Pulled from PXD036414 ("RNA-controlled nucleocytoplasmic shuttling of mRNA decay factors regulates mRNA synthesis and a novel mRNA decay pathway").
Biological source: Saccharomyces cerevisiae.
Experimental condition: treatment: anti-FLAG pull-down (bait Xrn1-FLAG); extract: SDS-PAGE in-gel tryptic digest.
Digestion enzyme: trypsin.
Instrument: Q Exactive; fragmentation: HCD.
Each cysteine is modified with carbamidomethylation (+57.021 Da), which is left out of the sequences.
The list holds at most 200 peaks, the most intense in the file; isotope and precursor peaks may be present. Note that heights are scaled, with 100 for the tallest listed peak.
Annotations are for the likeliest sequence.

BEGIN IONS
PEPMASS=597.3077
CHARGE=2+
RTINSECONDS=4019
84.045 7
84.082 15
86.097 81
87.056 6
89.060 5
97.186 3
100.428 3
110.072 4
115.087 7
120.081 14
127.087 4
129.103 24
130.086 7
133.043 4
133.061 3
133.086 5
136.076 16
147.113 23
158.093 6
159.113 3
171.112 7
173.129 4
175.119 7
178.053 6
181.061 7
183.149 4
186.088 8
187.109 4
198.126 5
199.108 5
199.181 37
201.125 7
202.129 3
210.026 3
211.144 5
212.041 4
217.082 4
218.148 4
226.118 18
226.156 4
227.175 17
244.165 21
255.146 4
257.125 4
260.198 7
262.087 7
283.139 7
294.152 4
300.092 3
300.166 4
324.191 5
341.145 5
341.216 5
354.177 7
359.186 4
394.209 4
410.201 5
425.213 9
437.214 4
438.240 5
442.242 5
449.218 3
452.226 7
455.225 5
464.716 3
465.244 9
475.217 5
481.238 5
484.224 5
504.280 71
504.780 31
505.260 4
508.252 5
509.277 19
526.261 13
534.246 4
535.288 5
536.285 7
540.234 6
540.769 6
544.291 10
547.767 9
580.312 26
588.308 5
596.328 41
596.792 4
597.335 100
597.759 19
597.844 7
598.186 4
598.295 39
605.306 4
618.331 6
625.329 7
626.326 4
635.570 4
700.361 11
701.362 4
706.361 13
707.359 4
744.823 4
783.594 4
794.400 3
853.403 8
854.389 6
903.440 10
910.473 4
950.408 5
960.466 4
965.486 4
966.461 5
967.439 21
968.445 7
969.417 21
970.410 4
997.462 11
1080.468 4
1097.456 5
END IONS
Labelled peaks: 147.113 = y1 +K, 260.198 = y2 +I, 605.306 = y5 +TDE, 706.361 = y6 +T, 853.403 = y7 +M(ox), 967.439 = y8 +N, 484.224 = y8++, 540.769 = y9++ +L, 227.175 = b2 +LL, 341.216 = b3 +N, 129.103 = y1-H2O, 130.086 = y1-NH3, 294.152 = y5-H2O++, 903.440 = y8-CH4SO, 950.408 = y8-NH3, 452.226 = y8-CH4SO++, 475.217 = y8-H2O++, 324.191 = b3-NH3, 199.181 = a2, 588.308 = parent-H2O++, 84.045 = imm(E-H2O), 84.082 = imm(K-NH3), 86.097 = imm(L/I), 87.056 = imm(N), 707.359 = y6 iso1, 968.445 = y8 iso1
Peptide: LLNM(ox)TTDEIK, confident
Molecular formula: C50H88N12O19S | Monoisotopic mass: 1192.6009 Da | Error: -0.1 ppm | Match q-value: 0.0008 | Source protein: E3 ubiquitin-protein ligase HUL5 (HUL5, P53119) | Protein's organism: Saccharomyces cerevisiae | Observed mass: 1192.601 Da